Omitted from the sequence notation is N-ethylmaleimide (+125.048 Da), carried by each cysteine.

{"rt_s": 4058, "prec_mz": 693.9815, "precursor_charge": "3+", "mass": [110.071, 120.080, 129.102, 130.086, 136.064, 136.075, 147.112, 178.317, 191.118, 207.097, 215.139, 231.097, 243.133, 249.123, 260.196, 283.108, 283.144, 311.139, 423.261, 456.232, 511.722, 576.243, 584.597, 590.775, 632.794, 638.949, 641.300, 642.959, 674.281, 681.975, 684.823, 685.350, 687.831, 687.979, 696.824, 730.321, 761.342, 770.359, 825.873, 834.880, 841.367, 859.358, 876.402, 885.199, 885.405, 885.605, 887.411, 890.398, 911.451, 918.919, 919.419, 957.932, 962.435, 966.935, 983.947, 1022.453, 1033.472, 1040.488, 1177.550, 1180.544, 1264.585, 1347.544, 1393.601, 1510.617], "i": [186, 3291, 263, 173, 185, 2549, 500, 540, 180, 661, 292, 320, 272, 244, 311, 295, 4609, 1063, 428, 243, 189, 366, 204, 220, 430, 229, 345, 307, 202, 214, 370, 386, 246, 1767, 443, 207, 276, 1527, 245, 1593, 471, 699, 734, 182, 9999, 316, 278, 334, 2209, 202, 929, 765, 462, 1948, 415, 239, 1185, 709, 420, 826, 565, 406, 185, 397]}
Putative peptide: FYTEFQSHEPEFDYLK
How sure: almost certain, 99%
Lower-ranked matches: none close
PTMs: none; Molecular formula: C99H130N20O30; Theoretical neutral mass: 2078.9262 Da; Precursor error: -1.7 ppm; Explained intensity: 75%; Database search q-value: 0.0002; Observed mass: 2078.923 Da; Residues whose order the peaks leave open: P10-E11, F12-D13
Fragment annotation:
147.11	y1
260.20	y2
423.26	y3
685.35	y5
911.45	y7
456.23	y7++
1040.49	y8
1177.55	y9
1264.59	y10
632.79	y10++
696.82	y11++
770.36	y12++
834.88	y13++
885.41	y14++
966.94	y15++
311.14	b2
129.10	y1-H2O
130.09	y1-NH3
825.87	y13-H2O++
876.40	y14-H2O++
957.93	y15-H2O++
511.72	b8-H2O++
576.24	b9-H2O++
283.14	a2
687.98	precursor-H2O+++
231.10	internal TE
110.07	imm H
120.08	imm F
136.08	imm Y

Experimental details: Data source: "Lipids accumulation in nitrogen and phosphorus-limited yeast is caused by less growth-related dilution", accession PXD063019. The study covers Yarrowia lipolytica and Rhodotorula toruloides. The sample: strain: IFO0880; material: cells; method: label-free data-dependent acquisition, Orbitrap Fusion Lumos. enzyme=trypsin. Dissociation method: HCD.